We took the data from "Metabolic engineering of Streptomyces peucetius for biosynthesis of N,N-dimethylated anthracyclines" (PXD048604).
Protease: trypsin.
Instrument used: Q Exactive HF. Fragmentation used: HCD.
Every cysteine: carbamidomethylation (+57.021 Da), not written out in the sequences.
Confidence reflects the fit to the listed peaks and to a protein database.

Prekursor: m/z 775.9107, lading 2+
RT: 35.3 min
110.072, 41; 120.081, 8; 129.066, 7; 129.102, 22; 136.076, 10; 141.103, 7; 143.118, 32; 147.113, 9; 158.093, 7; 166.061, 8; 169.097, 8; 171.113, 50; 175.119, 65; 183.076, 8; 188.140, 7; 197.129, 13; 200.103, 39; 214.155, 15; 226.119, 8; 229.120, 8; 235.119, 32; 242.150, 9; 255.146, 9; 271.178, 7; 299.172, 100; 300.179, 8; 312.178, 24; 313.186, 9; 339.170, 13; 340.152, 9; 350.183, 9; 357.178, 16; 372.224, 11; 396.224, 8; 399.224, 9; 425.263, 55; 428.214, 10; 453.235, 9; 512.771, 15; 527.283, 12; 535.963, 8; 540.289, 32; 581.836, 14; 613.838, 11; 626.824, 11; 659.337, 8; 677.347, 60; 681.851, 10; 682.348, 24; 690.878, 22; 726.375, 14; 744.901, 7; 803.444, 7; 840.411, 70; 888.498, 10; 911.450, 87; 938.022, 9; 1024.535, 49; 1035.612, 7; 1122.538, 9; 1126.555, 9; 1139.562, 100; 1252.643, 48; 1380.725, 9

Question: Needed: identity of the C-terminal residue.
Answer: R, arginine.

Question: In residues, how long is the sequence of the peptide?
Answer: It has 13 residues.

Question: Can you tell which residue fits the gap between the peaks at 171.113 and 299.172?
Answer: The gap comes to 128.059. The residue that fits is glutamine (Q), residue mass 128.059.

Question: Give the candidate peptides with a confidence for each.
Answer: VAQIDLAYHDIHR
Confidence: 99%

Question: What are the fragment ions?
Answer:
299.17  b3
1139.56  y9
911.45  y7
840.41  y6
175.12  y1
677.35  y5
425.26  y3
171.11  b2
1024.54  y8
1252.64  y10
110.07  H immonium
200.10  int AQ
540.29  y4
143.12  a2
682.35  y11-NH3++
312.18  y2
357.18  int QID
512.77  y8++
214.16  int QI-CO
726.38  y12++
527.28  b5
626.82  y10++
681.85  y11-H2O++
428.21  int AQID
136.08  Y immonium
1126.56  b10
313.19  int AQI
242.15  int QI
1122.54  y9-NH3
659.34  y5-H2O
229.12  int ID
271.18  a3
158.09  y1-NH3

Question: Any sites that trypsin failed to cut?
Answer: No missed cleavages.

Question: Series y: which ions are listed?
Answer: y1, y2, y3, y4, y5, y6, y7, y8, y9, y10 and y12.

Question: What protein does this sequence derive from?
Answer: Pup--protein ligase (pafA, A0ABY6I4L8), residues 351 to 363.